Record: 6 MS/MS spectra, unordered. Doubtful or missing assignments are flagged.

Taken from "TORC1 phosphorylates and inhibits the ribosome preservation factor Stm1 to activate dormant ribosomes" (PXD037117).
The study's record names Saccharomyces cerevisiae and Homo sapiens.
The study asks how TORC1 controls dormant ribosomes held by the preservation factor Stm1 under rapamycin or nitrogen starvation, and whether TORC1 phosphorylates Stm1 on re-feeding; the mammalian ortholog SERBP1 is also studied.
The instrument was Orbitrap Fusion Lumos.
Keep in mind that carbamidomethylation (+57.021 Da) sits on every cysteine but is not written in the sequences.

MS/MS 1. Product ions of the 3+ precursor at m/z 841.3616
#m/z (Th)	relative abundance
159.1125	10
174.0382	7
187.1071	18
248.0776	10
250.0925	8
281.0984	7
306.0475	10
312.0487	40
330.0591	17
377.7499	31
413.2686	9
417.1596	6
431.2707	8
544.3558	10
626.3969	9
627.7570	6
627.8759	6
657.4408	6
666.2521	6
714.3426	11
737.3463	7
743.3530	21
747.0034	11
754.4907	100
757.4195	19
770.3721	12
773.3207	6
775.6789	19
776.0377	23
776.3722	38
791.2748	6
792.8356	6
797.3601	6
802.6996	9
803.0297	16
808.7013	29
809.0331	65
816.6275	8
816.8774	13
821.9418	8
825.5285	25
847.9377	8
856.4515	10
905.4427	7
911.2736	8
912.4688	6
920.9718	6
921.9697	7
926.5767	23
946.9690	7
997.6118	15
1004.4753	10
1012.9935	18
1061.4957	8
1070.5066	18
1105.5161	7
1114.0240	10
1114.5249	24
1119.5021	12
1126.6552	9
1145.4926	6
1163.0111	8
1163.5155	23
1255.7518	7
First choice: VSDDS[Phospho]ES[Phospho]ESGDKEATAPLIQRK - high, 99%
PTMs: phosphorylation on S5 and phosphorylation on S7
Error: +0.3 ppm
Explained intensity: 49%
Peaks accounted for: y6 at 754.4907; p-H3PO4³⁺ iso1 at 809.0331; y6²⁺ at 377.7499; p-H3PO4³⁺ at 808.7013; y7 at 825.5285; y8 at 926.5767; y14²⁺ at 757.4195; b2 at 187.1071; y9 at 997.6118; y20-H3PO4²⁺ at 1119.5021; y16-H3PO4²⁺ at 856.4515; y18-H3PO4²⁺ at 1004.4753; y4 at 544.3558; a2 at 159.1125; y7²⁺ at 413.2686; y10 at 1126.6552; y21-H3PO4²⁺ at 1163.0111; y3 at 431.2707; y15²⁺ at 821.9418; b8-H3PO4 at 911.2736; y16²⁺ at 905.4427; y11²⁺ at 627.8759; y17-H3PO4²⁺ at 920.9718; y5 at 657.4408; b4 at 417.1596

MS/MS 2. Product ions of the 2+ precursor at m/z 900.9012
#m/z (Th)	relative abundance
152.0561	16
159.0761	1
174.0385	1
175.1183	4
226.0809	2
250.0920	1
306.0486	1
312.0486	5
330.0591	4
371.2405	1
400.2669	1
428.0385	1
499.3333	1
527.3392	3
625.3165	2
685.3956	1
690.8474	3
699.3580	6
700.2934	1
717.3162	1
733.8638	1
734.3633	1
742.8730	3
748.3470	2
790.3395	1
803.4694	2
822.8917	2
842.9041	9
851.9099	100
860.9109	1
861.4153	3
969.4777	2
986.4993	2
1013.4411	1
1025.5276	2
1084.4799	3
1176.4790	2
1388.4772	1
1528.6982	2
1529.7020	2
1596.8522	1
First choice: unidentified

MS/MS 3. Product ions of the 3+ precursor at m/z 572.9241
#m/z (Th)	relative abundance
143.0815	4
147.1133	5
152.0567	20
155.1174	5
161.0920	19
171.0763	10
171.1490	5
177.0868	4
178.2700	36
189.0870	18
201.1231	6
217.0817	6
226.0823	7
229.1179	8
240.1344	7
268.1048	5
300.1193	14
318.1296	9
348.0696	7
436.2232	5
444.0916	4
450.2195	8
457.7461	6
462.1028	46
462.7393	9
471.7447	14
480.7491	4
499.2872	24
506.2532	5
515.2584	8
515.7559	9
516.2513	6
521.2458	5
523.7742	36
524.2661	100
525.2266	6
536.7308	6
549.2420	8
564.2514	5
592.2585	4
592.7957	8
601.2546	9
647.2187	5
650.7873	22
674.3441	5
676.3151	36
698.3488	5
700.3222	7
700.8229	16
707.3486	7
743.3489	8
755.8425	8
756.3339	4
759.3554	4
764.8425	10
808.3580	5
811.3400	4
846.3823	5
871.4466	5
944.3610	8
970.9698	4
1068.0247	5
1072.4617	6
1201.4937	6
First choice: TSEVVEKST[Phospho]PESSEK - fairly high, 90%; TSEVVEKS[Phospho]TPESSEK - very low, 10%
These differ only in where the modification sits.
PTMs: phosphorylation on T9
Error: +0.1 ppm
Explained intensity: 31%
Peaks accounted for (first sequence): y6 at 676.3151; y11²⁺ at 650.7873; a2 at 161.0920; b2 at 189.0870; b3-H2O at 300.1193; b2-H2O at 171.0763; y13²⁺ at 764.8425; y10²⁺ at 601.2546; b3 at 318.1296; y13-H2O²⁺ at 755.8425; y4 at 450.2195; y8 at 944.3610; y12²⁺ at 700.3222; y9 at 1072.4617; y10 at 1201.4937; y9²⁺ at 536.7308; y14²⁺ at 808.3580; y1 at 147.1133; y8-H3PO4 at 846.3823; y7-H3PO4 at 759.3554; y13-NH3²⁺ at 756.3339

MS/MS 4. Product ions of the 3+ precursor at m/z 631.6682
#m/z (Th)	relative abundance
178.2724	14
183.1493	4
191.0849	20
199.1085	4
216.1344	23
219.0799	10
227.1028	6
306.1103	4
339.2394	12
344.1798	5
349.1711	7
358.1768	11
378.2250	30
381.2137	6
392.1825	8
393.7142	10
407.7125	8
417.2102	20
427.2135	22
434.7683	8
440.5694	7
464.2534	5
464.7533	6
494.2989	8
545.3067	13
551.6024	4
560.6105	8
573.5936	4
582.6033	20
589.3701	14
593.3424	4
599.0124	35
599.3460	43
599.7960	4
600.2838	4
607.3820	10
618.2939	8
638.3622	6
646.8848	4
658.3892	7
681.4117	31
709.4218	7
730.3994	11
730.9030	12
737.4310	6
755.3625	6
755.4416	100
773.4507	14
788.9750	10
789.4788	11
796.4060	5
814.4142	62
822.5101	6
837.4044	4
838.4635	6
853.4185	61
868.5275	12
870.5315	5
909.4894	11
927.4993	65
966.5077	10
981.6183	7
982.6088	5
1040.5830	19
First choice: SMSKPSPVLLPLKSNS[Phospho]K - medium, 65%; SMSKPSPVLLPLKS[Phospho]NSK - very low, 35%
These differ only in where the modification sits.
Peaks accounted for (first sequence): y7-H3PO4 at 755.4416; b9 at 927.4993; b8 at 814.4142; y7 at 853.4185; p-H3PO4³⁺ iso1 at 599.3460; p-H3PO4³⁺ at 599.0124; y7-H3PO4²⁺ at 378.2250; y2-H3PO4 at 216.1344; y7²⁺ at 427.2135; a2 at 191.0849; y4-H3PO4 at 417.2102; b10 at 1040.5830; y11-H3PO4²⁺ at 589.3701; y5-H3PO4 at 545.3067; y13²⁺ iso1 at 730.9030; int. PLK at 339.2394; y8-H3PO4 at 868.5275; b7²⁺ at 358.1768; b9-H2O at 909.4894; y13²⁺ at 730.3994; y15-H3PO4²⁺ iso1 at 789.4788; y8 at 966.5077; int. PSPVLL at 607.3820; y15-H3PO4²⁺ at 788.9750; b2 at 219.0799; int. PSPVL at 494.2989; y8-H3PO4²⁺ at 434.7683; b6 at 618.2939; b8²⁺ at 407.7125; y9-H3PO4 at 981.6183; y6-H3PO4 at 658.3892; b7-H2O²⁺ at 349.1711; y11²⁺ at 638.3622; int. PSPV at 381.2137; b8-H2O at 796.4060; y9-H3PO4 iso1 at 982.6088; b9²⁺ at 464.2534; b3 at 306.1103; b6-H2O at 600.2838

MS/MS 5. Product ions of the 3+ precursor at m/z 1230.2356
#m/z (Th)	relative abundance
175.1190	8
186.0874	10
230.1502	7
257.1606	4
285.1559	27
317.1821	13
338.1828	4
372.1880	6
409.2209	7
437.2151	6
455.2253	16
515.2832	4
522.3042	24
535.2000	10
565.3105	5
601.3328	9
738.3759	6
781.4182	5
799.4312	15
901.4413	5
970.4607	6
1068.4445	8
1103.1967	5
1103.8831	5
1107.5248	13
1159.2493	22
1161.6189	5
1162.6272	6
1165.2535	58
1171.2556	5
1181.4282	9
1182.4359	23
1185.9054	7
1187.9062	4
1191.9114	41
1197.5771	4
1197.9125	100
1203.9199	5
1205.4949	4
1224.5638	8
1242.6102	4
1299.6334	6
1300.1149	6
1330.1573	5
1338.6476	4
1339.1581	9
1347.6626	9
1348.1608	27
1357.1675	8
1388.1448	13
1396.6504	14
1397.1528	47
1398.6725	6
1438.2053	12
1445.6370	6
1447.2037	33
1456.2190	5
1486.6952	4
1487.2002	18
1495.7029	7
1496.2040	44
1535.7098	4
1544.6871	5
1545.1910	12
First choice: NAVSTKPTPPPAPEASAESGLSS[Phospho]KVHS[Phospho]YTDLAYR - very low, 30%; NAVSTKPTPPPAPEASAESGLS[Phospho]SKVHS[Phospho]YTDLAYR - very low, 25%; NAVSTKPTPPPAPEAS[Phospho]AESGLSSKVHS[Phospho]YTDLAYR - very low, 20%; NAVSTKPTPPPAPEASAES[Phospho]GLSSKVHS[Phospho]YTDLAYR - very low, 20%
These differ only in where the modification sits.
Peaks accounted for (first sequence): b3 at 285.1559; y4 at 522.3042; b5-H2O at 455.2253; b8 at 799.4312; y26-H3PO4²⁺ at 1396.6504; int. STK at 317.1821; y9-H3PO4 at 1107.5248; y28²⁺ iso1 at 1545.1910; b2 at 186.0874; b6 at 601.3328; y1 at 175.1190; p-NH3³⁺ at 1224.5638; y8 at 1068.4445; int. TK at 230.1502; y28-H3PO4²⁺ at 1495.7029; y3 at 409.2209; y26²⁺ at 1445.6370; b4 at 372.1880; b12 iso1 at 1162.6272; y8-H3PO4 at 970.4607; y6 at 738.3759; b8-H2O at 781.4182; y7 at 901.4413; y28²⁺ at 1544.6871; b12 at 1161.6189; y9 at 1205.4949; b25²⁺ at 1242.6102; y2 at 338.1828; a3 at 257.1606; p-H3PO4³⁺ at 1197.5771

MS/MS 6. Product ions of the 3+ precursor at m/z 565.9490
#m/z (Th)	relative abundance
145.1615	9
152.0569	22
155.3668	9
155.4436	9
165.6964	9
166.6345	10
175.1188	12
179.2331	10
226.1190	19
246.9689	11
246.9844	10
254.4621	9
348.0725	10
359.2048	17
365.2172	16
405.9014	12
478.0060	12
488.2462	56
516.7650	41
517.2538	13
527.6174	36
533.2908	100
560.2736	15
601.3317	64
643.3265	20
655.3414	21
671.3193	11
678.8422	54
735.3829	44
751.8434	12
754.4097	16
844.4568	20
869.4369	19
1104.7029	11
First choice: KLAS[Phospho]SGEVDKIESPR - low, 55%; KLASS[Phospho]GEVDKIESPR - low, 45%
These differ only in where the modification sits.
Peaks accounted for (first sequence): p-H3PO4³⁺ at 533.2908; y5 at 601.3317; y4 at 488.2462; y13-H3PO4²⁺ at 678.8422; y14-H3PO4²⁺ at 735.3829; b7-H3PO4 at 655.3414; y7 at 844.4568; y12-H3PO4²⁺ at 643.3265; b9-H3PO4 at 869.4369; y3 at 359.2048; b8-H3PO4 at 754.4097; y6²⁺ at 365.2172; p-NH3³⁺ at 560.2736; y1 at 175.1188